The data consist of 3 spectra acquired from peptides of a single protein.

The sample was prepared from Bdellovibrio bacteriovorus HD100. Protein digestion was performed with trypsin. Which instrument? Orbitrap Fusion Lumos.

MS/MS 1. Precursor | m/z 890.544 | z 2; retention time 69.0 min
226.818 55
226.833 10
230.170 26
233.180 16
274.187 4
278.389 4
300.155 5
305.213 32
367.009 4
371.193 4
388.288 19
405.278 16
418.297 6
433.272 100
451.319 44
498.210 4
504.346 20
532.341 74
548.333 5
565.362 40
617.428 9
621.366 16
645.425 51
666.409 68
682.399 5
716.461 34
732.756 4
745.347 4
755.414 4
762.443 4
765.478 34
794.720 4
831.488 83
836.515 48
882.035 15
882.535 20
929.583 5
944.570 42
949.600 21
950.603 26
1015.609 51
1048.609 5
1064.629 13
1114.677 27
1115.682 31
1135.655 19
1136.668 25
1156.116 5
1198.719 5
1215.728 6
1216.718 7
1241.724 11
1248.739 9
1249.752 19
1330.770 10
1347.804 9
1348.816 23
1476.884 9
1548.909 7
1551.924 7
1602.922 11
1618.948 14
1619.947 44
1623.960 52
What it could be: {"[TMTpro]-QVIADIAVTNK[TMTpro]": "99%"}
Fragment assignments:
b1	433.27
b5	831.49
b2	532.34
y3	666.41
b3	645.43
b7	1015.61
y5	836.52
y1	451.32
b6	944.57
y2	565.36
y4	765.48
b4	716.46
whole tag	305.21
b8 isotope	1115.68
b8	1114.68
y8 isotope	1136.67
y6	949.60
a2	504.35
p-NH3^2 isotope	882.54
y8	1135.66
a1	405.28
p-NH3^2	882.04
y7	1064.63
y9	1248.74
y10	1347.80
a3	617.43
b9	1215.73
y2-NH3	548.33
internal IAD	300.16
internal ADIA	371.19

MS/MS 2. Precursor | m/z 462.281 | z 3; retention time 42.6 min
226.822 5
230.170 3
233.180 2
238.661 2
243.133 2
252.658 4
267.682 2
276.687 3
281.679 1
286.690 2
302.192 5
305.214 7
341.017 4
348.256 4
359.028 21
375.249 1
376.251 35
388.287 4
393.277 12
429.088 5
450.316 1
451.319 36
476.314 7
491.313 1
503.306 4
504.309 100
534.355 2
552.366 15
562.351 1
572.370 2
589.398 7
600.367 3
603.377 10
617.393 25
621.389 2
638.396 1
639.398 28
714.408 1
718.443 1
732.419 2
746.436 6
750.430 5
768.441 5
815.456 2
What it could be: {"[TMTpro]-AQIESTK[TMTpro]": "98%"}
Fragment assignments:
b2	504.31
y1	451.32
b1	376.25
y3	639.40
b3	617.39
y2	552.37
a2	476.31
whole tag	305.21
a3	589.40
b4	746.44
y4	768.44
y4-H2O	750.43
a1	348.26
y2^2	276.69
b3-NH3	600.37
y2-H2O^2	267.68
y2-H2O	534.36
y3-H2O	621.39
b5-H2O	815.46
internal IE	243.13
a4	718.44

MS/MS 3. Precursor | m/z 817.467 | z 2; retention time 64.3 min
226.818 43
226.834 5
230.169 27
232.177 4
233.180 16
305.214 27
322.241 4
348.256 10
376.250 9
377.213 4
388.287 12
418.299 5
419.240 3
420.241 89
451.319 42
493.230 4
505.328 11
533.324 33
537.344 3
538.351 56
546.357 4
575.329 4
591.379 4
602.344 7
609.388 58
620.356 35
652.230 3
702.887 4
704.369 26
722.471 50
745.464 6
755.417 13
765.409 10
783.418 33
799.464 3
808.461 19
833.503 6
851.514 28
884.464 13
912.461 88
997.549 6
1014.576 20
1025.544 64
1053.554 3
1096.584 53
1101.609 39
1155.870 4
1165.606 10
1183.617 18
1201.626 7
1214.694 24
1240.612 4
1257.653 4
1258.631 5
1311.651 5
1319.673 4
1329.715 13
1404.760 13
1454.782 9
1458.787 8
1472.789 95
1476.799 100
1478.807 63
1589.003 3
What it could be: {"[TMTpro]-DISYELASK[TMTpro]": "99%"}
Fragment assignments:
b1	420.24
b5	912.46
b6	1025.54
y3	609.39
y2	538.35
b7	1096.58
y4	722.47
y1	451.32
y7	1101.61
b3	620.36
b4	783.42
b2	533.32
y5	851.51
whole tag	305.21
y8	1214.69
y6	1014.58
p-H2O^2	808.46
b8	1183.62
a5	884.46
a2	505.33
b4-H2O	765.41
b8-H2O	1165.61
b3-H2O	602.34
y5-H2O	833.50
y6-NH3	997.55
internal ISYE	493.23
y3-H2O	591.38

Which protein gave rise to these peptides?
ATP synthase gamma chain (atpG, Q6MGM6).

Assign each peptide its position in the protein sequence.
AQIESTK (9-15), QVIADIAVTNK (51-61), DISYELASK (143-151).

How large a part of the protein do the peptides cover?
Coverage 9% (27/295 residues).